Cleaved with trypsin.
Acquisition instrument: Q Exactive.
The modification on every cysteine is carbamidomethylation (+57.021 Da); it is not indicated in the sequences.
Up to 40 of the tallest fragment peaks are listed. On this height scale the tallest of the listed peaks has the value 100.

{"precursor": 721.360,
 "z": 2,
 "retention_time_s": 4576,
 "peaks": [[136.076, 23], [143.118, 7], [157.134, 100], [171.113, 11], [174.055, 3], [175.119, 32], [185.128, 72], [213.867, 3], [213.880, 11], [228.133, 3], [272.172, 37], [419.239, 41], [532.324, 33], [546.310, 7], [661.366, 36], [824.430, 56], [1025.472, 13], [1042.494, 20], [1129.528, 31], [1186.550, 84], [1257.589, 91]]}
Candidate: ALAGSW(diox)YEIFPR 90%
Bonds covered: 10 of 11; Measured neutral mass: 1440.705 Da; Residues the ladder does not order: A1-L2
Peak assignments:
ion	m/z
immonium Y	136.08
a2	157.13
y1	175.12
b2	185.13
y2	272.17
y3	419.24
y4	532.32
y5	661.37
y6	824.43
y7-NH3	1025.47
y7	1042.49
y8	1129.53
y9	1186.55
y10	1257.59